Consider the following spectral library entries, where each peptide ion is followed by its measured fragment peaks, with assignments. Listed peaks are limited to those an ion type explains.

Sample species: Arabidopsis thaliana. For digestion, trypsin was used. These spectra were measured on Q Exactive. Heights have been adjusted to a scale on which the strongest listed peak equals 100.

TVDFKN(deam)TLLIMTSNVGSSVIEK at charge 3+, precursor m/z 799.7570
463.216	5	b4
488.304	5	y4
517.278	15	b9 2+
575.346	8	y5
662.380	16	y6
701.381	8	y7-H2O
719.399	100	y7
807.384	5	b7
818.454	29	y8
839.937	8	b15 2+
902.462	10	b8-H2O
920.473	39	b8
932.506	35	y9
1019.535	52	y10
1033.555	98	b9
1103.551	11	y11-NH3
1120.585	59	y11
1146.643	68	b10
1233.597	19	y12-H2O
1251.631	50	y12
1277.674	18	b11
ID confidence: high

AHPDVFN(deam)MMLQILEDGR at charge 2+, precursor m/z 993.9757
312.157	5	int(PDV)
472.271	1	y8 2+
476.209	1	y4
520.247	2	b5
574.247	3	int(PDVFN(deam))
589.298	2	y5
667.317	1	b6
702.378	1	y6
734.356	1	y12 2+
782.348	1	b7
830.439	3	y7
889.923	12	y15 2+
943.526	3	y8
949.440	3	y16-H2O 2+
1074.562	7	y9
1205.601	28	y10
1320.631	31	y11
1467.701	33	y12
1566.773	9	y13
1681.795	8	y14
1778.844	100	y15
ID confidence: very high

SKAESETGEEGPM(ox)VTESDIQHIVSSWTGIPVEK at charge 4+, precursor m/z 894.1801
472.278	64	y4
601.760	9	b12 2+
632.291	7	b6
642.381	17	y6
666.273	8	b13-H2O 2+
743.429	15	y7
823.751	44	y22 3+
919.391	20	b9
929.506	8	y8
948.490	24	y17 2+
1013.012	31	y18 2+
1016.531	15	y9
1048.441	32	b10
1063.539	100	y19 2+
1103.571	65	y10
1105.453	40	b11
1113.068	55	y20 2+
1186.585	17	y21 2+
1202.641	85	y11
1236.081	11	b23 2+
1315.737	27	y12
ID confidence: very high